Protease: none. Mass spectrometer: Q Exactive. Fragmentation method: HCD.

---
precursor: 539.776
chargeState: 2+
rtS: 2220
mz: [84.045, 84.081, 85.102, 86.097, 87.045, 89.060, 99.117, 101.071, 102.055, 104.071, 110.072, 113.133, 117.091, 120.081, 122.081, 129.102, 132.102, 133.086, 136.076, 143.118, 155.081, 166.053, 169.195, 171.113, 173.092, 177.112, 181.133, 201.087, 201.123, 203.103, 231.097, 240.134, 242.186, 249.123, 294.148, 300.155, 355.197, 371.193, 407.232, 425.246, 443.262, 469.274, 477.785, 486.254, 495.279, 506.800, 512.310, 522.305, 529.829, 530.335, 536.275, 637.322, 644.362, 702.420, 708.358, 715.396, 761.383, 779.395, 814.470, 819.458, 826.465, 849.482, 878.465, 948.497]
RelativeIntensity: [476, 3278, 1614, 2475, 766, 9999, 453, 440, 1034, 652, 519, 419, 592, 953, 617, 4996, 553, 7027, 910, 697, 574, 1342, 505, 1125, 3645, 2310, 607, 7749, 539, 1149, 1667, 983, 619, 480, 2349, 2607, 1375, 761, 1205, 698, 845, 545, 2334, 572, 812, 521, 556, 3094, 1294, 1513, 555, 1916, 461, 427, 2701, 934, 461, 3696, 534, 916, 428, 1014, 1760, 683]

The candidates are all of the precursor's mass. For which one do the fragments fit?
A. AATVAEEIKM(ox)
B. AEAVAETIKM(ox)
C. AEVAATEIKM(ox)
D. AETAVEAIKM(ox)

Pick C, AEVAATEIKM(ox).

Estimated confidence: near certain
Matched peaks:
imm(E-H2O)	84.045
imm(K-NH3)	84.081
imm(L/I)	86.097
imm(E)	102.055
y1	166.053
a2	173.092
b2	201.087
y2	294.148
b3	300.155
b4	371.193
y3	407.232
y4	536.275
y5	637.322
y6-CH4SO	644.362
y6	708.358
y7-CH4SO	715.396
y7-H2O	761.383
y7	779.395
y8-CH4SO	814.470
y8	878.465